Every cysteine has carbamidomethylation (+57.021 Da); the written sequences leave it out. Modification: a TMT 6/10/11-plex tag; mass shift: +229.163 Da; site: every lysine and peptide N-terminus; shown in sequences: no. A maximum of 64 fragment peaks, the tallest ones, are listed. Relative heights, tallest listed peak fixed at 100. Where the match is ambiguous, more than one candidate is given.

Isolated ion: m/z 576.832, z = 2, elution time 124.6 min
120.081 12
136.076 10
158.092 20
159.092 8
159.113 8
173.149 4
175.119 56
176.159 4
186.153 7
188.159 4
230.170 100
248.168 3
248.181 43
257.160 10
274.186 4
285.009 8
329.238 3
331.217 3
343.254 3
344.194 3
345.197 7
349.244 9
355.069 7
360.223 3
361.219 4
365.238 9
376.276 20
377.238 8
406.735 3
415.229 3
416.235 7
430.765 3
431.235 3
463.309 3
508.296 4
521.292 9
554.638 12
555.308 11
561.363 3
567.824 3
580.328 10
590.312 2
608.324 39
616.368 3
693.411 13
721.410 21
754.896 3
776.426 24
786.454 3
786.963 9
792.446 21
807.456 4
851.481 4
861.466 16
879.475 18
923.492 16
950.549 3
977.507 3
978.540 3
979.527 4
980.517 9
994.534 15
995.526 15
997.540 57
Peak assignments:
- y1, 175.12
- y2, 274.19
- y3, 361.22
- y8, 776.43
- b1, 377.24
- b3, 521.29
- b4, 608.32
- b5, 721.41
- b6, 792.45
- b7, 879.48
- b8, 978.54
- y1-NH3, 158.09
- y2-NH3, 257.16
- y3-NH3, 344.19
- y4-NH3, 415.23
- b4-H2O, 590.31
- b7-H2O, 861.47
- a1, 349.24
- a4, 580.33
- a5, 693.41
- a7, 851.48
- a8, 950.55
- p-H2O++, 567.82
- immonium F, 120.08
- tag ion, 230.17
Match: FGSSIASVR, probability 99%
Theoretical neutral mass: 1151.6502 Da
Bond coverage: 7 of 8
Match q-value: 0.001

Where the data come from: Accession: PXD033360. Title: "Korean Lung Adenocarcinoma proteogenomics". Species sampled: Homo sapiens. Experimental condition: material: lung tissue; clinical group: never-smoker lung adenocarcinoma without EGFR or ALK alteration; extract: tryptic peptides, high-pH reversed-phase fraction, global proteome; fraction: 11. The protease here was trypsin. Note that the data were acquired on Q Exactive with HCD fragmentation.